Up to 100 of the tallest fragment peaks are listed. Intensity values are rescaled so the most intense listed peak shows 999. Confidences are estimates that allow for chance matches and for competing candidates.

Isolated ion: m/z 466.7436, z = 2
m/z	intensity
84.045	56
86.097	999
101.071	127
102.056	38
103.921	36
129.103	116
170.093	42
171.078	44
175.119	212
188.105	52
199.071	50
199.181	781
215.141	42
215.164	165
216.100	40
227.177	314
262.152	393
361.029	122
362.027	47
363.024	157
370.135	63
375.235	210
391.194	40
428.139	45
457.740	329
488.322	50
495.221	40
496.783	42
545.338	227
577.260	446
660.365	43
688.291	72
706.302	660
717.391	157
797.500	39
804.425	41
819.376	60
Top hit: TNDNLLSR [99%]
Chemical formula: C37H65N13O15 | Monoisotopic mass: 931.4723 Da | Mass error: +0.4 ppm | Explained intensity: 40% | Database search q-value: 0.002 | Specificity: one end was not made by the enzyme | Order taken from the database: T1-N2, D3-N4
Assigned peaks: 175.119 y1, 262.152 y2, 375.235 y3, 488.322 y4, 717.391 y6, 216.100 b2, 199.071 b2-NH3, 428.139 b4-NH3, 188.105 a2, 457.740 precursor-H2O^2, 86.097 imm L/I

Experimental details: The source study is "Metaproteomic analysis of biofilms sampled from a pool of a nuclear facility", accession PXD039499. Sample conditions: organism: biofilm bacterial community (Sphingomonas, Caulobacter, Acidovorax); material: biofilm scraped from pool wall; setting: storage pool for radioactive materials in a nuclear facility. The proteins underwent trypsin digestion. Data acquired on Q Exactive HF.